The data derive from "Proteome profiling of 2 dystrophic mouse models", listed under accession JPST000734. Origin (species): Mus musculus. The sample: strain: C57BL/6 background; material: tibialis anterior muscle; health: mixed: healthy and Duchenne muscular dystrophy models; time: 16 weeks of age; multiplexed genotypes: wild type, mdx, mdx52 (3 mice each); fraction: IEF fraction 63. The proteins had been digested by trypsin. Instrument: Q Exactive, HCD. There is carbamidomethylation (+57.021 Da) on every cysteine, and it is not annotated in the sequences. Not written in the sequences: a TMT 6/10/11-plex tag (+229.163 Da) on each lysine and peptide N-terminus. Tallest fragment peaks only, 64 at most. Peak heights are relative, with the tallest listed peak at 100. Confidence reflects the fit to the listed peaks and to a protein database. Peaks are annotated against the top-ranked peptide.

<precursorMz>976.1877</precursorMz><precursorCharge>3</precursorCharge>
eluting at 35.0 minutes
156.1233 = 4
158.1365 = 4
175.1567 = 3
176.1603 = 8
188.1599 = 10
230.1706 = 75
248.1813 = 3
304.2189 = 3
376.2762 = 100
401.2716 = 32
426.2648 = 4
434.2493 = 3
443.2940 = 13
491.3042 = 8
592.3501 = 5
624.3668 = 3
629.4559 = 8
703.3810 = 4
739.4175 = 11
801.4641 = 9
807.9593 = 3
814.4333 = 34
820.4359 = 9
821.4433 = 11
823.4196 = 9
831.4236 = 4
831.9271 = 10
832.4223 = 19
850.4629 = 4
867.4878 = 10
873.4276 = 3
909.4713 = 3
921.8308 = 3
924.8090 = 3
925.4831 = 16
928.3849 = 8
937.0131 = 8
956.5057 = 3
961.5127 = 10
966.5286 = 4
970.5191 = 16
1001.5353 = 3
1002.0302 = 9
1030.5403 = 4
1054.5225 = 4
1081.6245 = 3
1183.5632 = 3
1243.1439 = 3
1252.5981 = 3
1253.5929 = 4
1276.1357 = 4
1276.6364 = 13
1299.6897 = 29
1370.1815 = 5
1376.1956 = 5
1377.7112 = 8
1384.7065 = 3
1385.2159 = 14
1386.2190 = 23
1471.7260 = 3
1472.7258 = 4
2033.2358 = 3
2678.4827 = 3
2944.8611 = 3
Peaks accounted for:
ion	m/z
y1	376.28
y2	491.30
y3	592.35
y4	739.42
y6	925.48
y7	1054.52
y8	1183.56
y10++	814.43
y13++	1030.54
b2	443.29
b6	867.49
b6++	434.25
b8	1081.62
b9	1299.69
b12++	937.01
b13++	1001.54
b18++	1276.14
b2-NH3	426.26
b4-NH3	624.37
b6-NH3	850.46
precursor-NH3+++	970.52
int SKEE	703.38
intact tag	230.17
Top hit: GRPTPEITW(diox)SKEEGEFTDK
Confidence in the match: 90%
Runners-up: none
Formula: C121[13C]12H207N28[15N]3O42; Monoisotopic mass: 2925.5329 Da; Mass error: +2.9 ppm; Matched intensity: 55%; Bond coverage: 11 of 18; Source protein: Titin (Ttn, A2ASS6); Protein positions: 25839-25857; Organism: Mus musculus; Precursor neutral mass: 2925.541 Da